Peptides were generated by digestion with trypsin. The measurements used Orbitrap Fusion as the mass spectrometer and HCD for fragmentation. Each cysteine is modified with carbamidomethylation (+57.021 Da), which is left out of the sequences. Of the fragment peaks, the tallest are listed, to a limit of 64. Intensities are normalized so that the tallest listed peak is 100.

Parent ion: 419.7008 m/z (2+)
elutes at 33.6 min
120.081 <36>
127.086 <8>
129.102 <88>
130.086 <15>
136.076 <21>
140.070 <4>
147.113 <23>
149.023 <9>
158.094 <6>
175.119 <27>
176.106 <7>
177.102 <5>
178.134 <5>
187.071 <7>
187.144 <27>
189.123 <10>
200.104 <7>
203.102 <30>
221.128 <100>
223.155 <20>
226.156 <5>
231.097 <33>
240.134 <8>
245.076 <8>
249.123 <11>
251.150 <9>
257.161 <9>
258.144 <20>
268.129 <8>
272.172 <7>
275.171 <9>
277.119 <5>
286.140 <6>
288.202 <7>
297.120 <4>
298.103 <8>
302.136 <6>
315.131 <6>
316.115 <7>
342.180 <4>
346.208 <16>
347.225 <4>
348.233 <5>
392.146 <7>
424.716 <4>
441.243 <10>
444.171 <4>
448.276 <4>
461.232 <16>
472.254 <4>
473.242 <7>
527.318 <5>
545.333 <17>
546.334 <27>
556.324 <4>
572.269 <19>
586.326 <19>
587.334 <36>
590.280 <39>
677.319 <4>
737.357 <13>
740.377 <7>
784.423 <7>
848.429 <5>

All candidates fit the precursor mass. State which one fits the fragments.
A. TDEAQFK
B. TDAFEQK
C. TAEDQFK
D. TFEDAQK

Candidate D, TFEDAQK. Per candidate, the matched b and y ions number 2 for A, 3 for B, 3 for C and 6 for D.

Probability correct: 0.99
Ion assignments: 221.13 a2, 129.10 y1-H2O, 590.28 y5, 120.08 imm. F, 147.11 y1, 258.14 y2-NH3, 572.27 y5-H2O, 461.23 y4, 346.21 y3, 130.09 y1-NH3, 249.12 b2, 275.17 y2, 257.16 y2-H2O, 298.10 int(EDA-H2O), 392.15 int(FED), 316.12 int(EDA), 315.13 int(DAQ), 444.17 int(EDAQ)